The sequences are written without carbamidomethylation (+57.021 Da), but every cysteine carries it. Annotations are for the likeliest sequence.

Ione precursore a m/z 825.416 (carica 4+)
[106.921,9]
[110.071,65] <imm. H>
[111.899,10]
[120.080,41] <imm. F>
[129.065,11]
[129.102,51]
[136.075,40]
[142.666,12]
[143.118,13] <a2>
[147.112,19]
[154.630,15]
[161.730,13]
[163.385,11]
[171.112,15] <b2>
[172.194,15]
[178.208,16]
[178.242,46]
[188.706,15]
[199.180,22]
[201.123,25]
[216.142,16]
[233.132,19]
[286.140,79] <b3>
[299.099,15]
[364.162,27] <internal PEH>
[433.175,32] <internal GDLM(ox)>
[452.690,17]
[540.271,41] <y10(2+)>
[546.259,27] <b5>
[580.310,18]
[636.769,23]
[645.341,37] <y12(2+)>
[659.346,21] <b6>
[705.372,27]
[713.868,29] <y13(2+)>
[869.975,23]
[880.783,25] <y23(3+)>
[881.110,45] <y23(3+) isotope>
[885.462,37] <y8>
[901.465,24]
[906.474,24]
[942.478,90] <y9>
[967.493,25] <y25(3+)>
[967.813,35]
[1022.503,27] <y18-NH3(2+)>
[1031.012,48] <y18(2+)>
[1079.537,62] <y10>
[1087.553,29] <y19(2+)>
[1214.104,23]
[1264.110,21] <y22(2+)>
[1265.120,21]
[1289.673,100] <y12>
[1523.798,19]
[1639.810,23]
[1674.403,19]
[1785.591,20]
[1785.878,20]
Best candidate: IGDLM(ox)IITDHINFFPEHPLHGPNFPTGPR (high, 90%)
Mods: oxidation on M5
Share of listed intensity explained: 57%
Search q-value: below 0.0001

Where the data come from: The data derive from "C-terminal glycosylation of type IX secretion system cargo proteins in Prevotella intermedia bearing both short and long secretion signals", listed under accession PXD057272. Source organism: Prevotella intermedia ATCC 25611 = DSM 20706. Proteins were subjected to digestion with trypsin. Measured on Orbitrap Fusion Lumos.